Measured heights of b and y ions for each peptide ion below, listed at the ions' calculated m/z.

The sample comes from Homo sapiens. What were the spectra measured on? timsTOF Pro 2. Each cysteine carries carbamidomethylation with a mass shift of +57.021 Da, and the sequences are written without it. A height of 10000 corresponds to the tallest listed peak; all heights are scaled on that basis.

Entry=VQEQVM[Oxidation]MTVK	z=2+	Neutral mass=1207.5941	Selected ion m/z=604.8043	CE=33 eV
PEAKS
- mz 228.134 i 6699 id b2
- mz 347.229 i 9380 id y3
- mz 478.269 i 2886 id y4
- mz 625.305 i 4226 id y5
- mz 724.373 i 5566 id y6
- mz 731.339 i 1340 id b6
- mz 852.432 i 5464 id y7
- mz 981.474 i 4741 id y8
- mz 1109.533 i 10000 id y9

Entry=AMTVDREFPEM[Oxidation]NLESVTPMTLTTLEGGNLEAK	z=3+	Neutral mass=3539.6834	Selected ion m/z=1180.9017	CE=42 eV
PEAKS
- mz 347.193 i 6602 id y3
- mz 460.277 i 5244 id y4
- mz 574.320 i 1068 id y5
- mz 631.341 i 2136 id y6
- mz 688.362 i 9224 id y7
- mz 739.382 i 2622 id y14++
- mz 787.908 i 6118 id y15++
- mz 817.405 i 6309 id y8
- mz 883.890 i 8057 id b15++
- mz 930.489 i 5532 id y9
- mz 933.424 i 5532 id b16++
- mz 950.440 i 4951 id b8
- mz 983.948 i 10000 id b17++
- mz 996.004 i 4272 id y19++
- mz 1031.537 i 2815 id y10
- mz 1097.995 i 7866 id b19++
- mz 1132.584 i 4854 id y11
- mz 1148.518 i 5728 id b20++
- mz 1176.535 i 5049 id b10
- mz 1205.060 i 7085 id b21++
- mz 1255.584 i 9902 id b22++
- mz 1296.133 i 4563 id y24++
- mz 1346.716 i 4661 id y13
- mz 1362.650 i 4951 id b24++
- mz 1455.682 i 4175 id b26++
- mz 1484.193 i 4272 id b27++
- mz 1574.809 i 4758 id y15
- mz 1662.278 i 6992 id b30++

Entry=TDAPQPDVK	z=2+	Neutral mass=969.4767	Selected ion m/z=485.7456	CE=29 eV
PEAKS
- mz 217.082 i 2117 id b2
- mz 246.181 i 3403 id y2
- mz 288.119 i 5767 id b3
- mz 361.208 i 4109 id y3
- mz 385.172 i 2864 id b4
- mz 458.261 i 10000 id y4
- mz 513.230 i 2864 id b5
- mz 586.320 i 2241 id y5
- mz 610.283 i 2034 id b6
- mz 683.372 i 7095 id y6
- mz 725.310 i 2366 id b7
- mz 754.409 i 8589 id y7
- mz 869.436 i 2200 id y8

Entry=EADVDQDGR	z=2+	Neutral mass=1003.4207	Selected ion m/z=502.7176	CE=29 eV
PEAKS
- mz 232.140 i 7266 id y2
- mz 347.167 i 7969 id y3
- mz 475.226 i 4844 id y4
- mz 590.253 i 10000 id y5
- mz 689.321 i 3438 id y6
- mz 804.348 i 6250 id y7
- mz 875.385 i 4844 id y8

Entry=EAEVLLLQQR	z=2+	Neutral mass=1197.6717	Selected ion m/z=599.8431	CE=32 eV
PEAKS
- mz 303.178 i 3379 id y2
- mz 330.130 i 2837 id b3
- mz 429.198 i 3040 id b4
- mz 431.236 i 3853 id y3
- mz 542.282 i 2974 id b5
- mz 544.320 i 8516 id y4
- mz 655.366 i 2534 id b6
- mz 657.404 i 10000 id y5
- mz 768.450 i 1892 id b7
- mz 770.488 i 7500 id y6
- mz 869.557 i 1250 id y7
- mz 998.599 i 2061 id y8
- mz 1069.636 i 811 id y9

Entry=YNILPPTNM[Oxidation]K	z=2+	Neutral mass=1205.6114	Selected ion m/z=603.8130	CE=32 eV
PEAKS
- mz 278.114 i 4485 id b2
- mz 391.198 i 4563 id b3
- mz 408.191 i 3298 id y3
- mz 504.282 i 1598 id b4
- mz 509.239 i 3223 id y4
- mz 606.292 i 2705 id y5
- mz 698.387 i 1263 id b6
- mz 703.344 i 10000 id y6
- mz 816.428 i 1830 id y7
- mz 929.512 i 2166 id y8
- mz 1043.555 i 284 id y9

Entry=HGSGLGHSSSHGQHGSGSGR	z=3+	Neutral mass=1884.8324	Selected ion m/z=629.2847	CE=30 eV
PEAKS
- mz 339.141 i 7300 id b4
- mz 452.225 i 5098 id b5
- mz 520.247 i 5200 id y6
- mz 522.734 i 5498 id b11++
- mz 551.245 i 9902 id b12++
- mz 577.258 i 9800 id y12++
- mz 615.274 i 9199 id b13++
- mz 646.306 i 9902 id b7
- mz 657.306 i 5898 id y7
- mz 683.803 i 7100 id b14++
- mz 689.304 i 5898 id y14++
- mz 842.386 i 2500 id y9
- mz 846.383 i 6802 id y18++
- mz 874.894 i 10000 id y19++
- mz 907.402 i 4199 id b10
- mz 1044.461 i 3401 id b11
- mz 1101.482 i 1100 id b12

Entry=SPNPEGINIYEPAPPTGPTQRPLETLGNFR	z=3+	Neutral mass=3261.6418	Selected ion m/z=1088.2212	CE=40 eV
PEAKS
- mz 695.336 i 2416 id b7
- mz 707.383 i 5103 id y6
- mz 809.379 i 671 id b8
- mz 922.463 i 2617 id b9
- mz 941.003 i 6646 id y17++
- mz 976.521 i 3154 id y18++
- mz 1025.047 i 2281 id y19++
- mz 1085.526 i 3223 id b10
- mz 1089.569 i 10000 id y20++
- mz 1171.100 i 2416 id y21++
- mz 1284.664 i 7314 id y23++
- mz 1471.238 i 2617 id b28++
- mz 1482.764 i 3020 id y27++

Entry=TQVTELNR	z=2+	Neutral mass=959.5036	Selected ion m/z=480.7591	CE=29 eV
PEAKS
- mz 230.114 i 718 id b2
- mz 289.162 i 1213 id y2
- mz 329.182 i 539 id b3
- mz 402.246 i 4250 id y3
- mz 430.230 i 1437 id b4
- mz 531.289 i 2769 id y4
- mz 632.336 i 8086 id y5
- mz 672.356 i 1332 id b6
- mz 731.405 i 10000 id y6
- mz 786.399 i 659 id b7
- mz 859.463 i 1033 id y7

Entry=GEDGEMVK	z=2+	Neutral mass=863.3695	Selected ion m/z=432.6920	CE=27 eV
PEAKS
- mz 246.181 i 938 id y2
- mz 302.098 i 3132 id b3
- mz 359.120 i 1770 id b4
- mz 377.222 i 2620 id y3
- mz 488.162 i 1133 id b5
- mz 506.264 i 2089 id y4
- mz 563.286 i 3770 id y5
- mz 678.313 i 10000 id y6
- mz 718.271 i 903 id b7
- mz 807.355 i 850 id y7